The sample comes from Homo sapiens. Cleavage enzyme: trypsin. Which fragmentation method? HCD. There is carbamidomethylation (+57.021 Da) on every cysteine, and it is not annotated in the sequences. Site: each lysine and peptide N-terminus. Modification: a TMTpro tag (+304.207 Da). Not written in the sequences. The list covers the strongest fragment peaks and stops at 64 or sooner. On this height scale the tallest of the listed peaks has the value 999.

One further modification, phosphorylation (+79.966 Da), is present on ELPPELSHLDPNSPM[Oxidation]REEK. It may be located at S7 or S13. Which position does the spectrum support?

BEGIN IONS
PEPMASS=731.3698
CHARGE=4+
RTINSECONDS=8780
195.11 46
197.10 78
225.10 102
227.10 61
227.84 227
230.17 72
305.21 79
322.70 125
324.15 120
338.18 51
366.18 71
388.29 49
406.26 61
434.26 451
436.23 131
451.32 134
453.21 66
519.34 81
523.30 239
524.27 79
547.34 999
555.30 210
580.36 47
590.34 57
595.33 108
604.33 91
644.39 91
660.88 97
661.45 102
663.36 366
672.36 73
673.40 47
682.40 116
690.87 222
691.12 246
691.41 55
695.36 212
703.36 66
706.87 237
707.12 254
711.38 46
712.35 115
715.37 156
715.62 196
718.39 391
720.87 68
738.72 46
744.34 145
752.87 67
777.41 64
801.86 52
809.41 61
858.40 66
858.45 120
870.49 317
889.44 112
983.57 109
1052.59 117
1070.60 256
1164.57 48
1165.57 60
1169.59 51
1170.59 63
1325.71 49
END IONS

The answer is S13, corresponding to ELPPELSHLDPNS[Phospho]PM[Oxidation]REEK. For b10 2+ at 718.39, y9 2+ at 744.34 and b7 at 1070.60, S13 gives a match and placement on S7 gives none.

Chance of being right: 0.99
Ions assigned: y1 (451.32) | y2 (580.36) | y5 3+ (338.18) | y6 2+ (555.30) | y9 2+ (744.34) | y10 2+ (801.86) | y11 2+ (858.40) | b1 (434.26) | b2 (547.34) | b3 (644.39) | b5 (870.49) | b6 (983.57) | b7 (1070.60) | b8 2+ (604.33) | b9 2+ (660.88) | b10 2+ (718.39) | y6-CH4SO 2+ (523.30) | y9-H3PO4 2+ (695.36) | y9-CH4SO 2+ (712.35) | y10-H3PO4 2+ (752.87) | y11-H3PO4 2+ (809.41) | b7-H2O (1052.59) | b8-H2O 2+ (595.33) | b13-H3PO4 2+ (858.45) | a1 (406.26) | a2 (519.34) | parent-H3PO4 4+ (706.87) | parent-CH4SO 4+ (715.37) | internal-PP (195.11) | internal-SH-CO (197.10) | internal-SH (225.10) | internal-PE (227.10) | internal-PPE (324.15) | internal-HLD (366.18) | internal-SHLD (453.21) | internal-PPELS (524.27) | whole tag (305.21) | parent-H3PO4 4+ M+1 (707.12) | parent-CH4SO 4+ M+1 (715.62)